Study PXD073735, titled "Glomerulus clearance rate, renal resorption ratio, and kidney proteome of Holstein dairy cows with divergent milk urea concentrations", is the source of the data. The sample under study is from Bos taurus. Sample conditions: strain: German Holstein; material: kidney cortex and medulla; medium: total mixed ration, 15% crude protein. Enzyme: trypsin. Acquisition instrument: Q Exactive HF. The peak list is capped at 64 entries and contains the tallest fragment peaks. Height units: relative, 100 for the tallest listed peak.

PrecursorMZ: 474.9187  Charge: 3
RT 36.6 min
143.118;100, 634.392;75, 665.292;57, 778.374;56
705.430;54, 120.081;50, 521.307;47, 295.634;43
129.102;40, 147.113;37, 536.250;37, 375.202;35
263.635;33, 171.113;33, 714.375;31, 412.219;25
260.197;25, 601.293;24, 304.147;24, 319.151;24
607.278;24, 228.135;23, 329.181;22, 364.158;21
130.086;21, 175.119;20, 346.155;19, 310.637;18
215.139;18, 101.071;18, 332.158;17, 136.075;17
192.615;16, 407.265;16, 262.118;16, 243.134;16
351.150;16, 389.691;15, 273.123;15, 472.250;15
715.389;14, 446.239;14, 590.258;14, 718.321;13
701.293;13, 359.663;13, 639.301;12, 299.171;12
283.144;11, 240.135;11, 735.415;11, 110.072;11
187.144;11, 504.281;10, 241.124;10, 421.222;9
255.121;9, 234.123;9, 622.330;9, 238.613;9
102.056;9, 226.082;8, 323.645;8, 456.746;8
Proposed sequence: KEAM(ox)NQALNFIK
Reliability: 99%
Calculated monoisotopic mass: 1421.7337 Da | Mass error: +0.4 ppm | Share of listed intensity explained: 44% | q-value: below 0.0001 | From protein: Villin-1 (VIL1, Q3SZP7) | Organism: Bos taurus | Observed mass: 1421.734 Da
Matched peaks: imm(Q) = 101.071, imm(E) = 102.056, imm(F) = 120.081, y1-H2O = 129.102, y1-NH3 = 130.086, y1 = 147.113, b4 2+ = 238.613, b2-H2O = 240.135, y2 = 260.197, b5 2+ = 295.634, internal ALN = 299.171, b3 = 329.181, b6-NH3 2+ = 351.150, b6 2+ = 359.663, internal LNF = 375.202, y3 = 407.265, b4-CH4SO = 412.219, internal ALNF = 446.239, y4-NH3 = 504.281, y4 = 521.307, b5 = 590.258, y5 = 634.392, b6-NH3 = 701.293, y6 = 705.430, b6 = 718.321
Looks chimeric with: GILEDM(ox)VR/2 at m/z 474.74, with b2 = 171.113, y1 = 175.119, y3 = 421.222, y4 = 536.250, y5 = 665.292, y6 = 778.374